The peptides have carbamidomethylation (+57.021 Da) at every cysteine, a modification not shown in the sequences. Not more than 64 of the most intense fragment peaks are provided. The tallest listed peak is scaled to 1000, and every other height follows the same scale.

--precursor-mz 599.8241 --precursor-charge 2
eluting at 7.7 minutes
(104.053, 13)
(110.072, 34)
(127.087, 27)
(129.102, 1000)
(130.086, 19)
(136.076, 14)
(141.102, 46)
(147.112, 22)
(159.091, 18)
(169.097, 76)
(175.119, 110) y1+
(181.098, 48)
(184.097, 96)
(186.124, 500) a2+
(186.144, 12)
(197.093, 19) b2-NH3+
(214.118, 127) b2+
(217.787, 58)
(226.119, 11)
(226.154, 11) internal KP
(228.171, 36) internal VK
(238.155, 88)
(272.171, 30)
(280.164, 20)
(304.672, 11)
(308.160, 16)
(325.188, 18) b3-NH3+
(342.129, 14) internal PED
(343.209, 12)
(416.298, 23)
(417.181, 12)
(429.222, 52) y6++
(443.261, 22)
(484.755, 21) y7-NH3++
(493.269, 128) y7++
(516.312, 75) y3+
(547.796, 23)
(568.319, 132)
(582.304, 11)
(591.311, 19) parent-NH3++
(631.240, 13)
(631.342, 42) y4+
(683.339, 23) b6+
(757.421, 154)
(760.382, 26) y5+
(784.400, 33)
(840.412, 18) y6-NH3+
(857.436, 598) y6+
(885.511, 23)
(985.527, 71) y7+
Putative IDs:
#1 NVKPEDIK(+100.02)R: 99%
Mods: succinylation on K8
Chemical formula: C51H87N15O18
Matched intensity: 47%
Protein match: Mitochondrial-processing peptidase subunit alpha (Pmpca, Q9DC61)
Position in protein: 470-478
Organism: Mus musculus
Precursor neutral mass: 1197.634 Da
Order not shown by the fragments: N1-V2, I7-K8

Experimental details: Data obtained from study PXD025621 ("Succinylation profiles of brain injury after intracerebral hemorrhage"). Species of origin: Mus musculus. Sample conditions: strain: C57BL/6; material: brain tissue; treatment: sham (saline injection); time: 3 days after surgery; extract: succinyllysine-enriched peptides. Proteins were digested with trypsin. Mass spectrometer Q Exactive HF, fragmentation HCD.